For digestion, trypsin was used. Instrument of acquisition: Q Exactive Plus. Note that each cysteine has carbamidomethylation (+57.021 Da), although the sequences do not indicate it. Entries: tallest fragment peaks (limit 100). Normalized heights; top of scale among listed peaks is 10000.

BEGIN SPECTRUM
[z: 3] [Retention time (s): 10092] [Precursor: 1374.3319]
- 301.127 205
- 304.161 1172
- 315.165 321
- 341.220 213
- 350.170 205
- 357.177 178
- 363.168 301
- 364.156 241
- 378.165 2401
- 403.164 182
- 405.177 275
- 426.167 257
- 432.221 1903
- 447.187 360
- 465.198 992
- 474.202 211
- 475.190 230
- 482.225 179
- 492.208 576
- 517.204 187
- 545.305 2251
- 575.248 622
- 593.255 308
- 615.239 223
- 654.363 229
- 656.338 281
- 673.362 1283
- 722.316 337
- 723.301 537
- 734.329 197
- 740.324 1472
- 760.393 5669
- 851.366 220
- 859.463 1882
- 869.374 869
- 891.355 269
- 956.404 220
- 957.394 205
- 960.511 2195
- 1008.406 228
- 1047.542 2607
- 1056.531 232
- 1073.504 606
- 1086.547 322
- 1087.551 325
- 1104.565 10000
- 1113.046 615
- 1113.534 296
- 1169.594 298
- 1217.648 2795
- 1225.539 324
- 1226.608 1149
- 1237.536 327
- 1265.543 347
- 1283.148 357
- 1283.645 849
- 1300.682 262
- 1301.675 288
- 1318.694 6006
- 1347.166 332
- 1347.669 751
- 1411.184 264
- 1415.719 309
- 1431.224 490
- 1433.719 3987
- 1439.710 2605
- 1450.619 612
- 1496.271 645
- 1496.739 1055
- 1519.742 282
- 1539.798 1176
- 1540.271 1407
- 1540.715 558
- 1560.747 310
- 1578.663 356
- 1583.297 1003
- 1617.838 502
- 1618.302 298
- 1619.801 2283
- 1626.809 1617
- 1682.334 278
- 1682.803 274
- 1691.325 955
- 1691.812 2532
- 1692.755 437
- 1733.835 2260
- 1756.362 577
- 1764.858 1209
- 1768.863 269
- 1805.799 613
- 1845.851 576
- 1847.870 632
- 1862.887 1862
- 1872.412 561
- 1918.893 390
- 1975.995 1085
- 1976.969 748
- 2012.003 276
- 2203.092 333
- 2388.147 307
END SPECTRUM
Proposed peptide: unknown